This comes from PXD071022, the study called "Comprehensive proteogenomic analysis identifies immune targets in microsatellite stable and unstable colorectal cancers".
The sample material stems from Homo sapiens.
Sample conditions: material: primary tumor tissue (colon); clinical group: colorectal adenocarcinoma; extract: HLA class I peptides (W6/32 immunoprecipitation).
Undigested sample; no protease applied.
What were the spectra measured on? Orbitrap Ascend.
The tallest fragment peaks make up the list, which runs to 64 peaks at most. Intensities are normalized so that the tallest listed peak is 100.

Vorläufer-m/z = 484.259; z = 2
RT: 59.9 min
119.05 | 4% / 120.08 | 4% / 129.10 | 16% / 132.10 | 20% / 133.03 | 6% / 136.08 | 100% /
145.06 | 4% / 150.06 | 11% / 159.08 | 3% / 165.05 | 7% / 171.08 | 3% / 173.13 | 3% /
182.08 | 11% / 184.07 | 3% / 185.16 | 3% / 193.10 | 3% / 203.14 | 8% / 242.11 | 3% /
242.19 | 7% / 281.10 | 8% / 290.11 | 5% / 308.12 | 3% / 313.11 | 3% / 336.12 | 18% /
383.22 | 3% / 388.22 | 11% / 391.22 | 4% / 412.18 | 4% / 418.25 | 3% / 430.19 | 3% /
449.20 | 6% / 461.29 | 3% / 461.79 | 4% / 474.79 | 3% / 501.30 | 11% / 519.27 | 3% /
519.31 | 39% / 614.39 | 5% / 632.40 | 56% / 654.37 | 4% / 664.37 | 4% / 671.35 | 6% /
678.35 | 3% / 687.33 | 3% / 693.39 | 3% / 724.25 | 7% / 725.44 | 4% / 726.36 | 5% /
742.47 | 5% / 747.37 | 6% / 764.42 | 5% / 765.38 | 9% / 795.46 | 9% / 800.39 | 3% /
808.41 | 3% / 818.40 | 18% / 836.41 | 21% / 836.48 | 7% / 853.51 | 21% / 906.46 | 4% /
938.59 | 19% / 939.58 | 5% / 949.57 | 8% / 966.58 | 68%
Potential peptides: {"DGYLKTSAL": 0.99}
Mods: none | Theoretical neutral mass: 966.5022 Da | Bond coverage: 7 of 8 | Source protein: DNA-dependent protein kinase catalytic subunit (PRKDC, P78527) | Residues: 797-805 | Protein's organism: Homo sapiens | Order taken from the database: D1-G2
Ion assignments:
| m/z | ion |
|---|---|
| 132.10 | y1 |
| 136.08 | Imm-Y |
| 145.06 | a2 |
| 159.08 | int(SA) |
| 203.14 | y2 |
| 242.19 | int(LK) |
| 308.12 | a3 |
| 336.12 | b3 |
| 388.22 | int(KTSA) |
| 391.22 | y4 |
| 449.20 | b4 |
| 501.30 | y5-18 |
| 519.31 | y5 |
| 614.39 | y6-18 |
| 632.40 | y6 |
| 678.35 | b6 |
| 747.37 | b7-18 |
| 765.38 | b7 |
| 795.46 | y7 |
| 818.40 | b8-18 |
| 836.41 | b8 |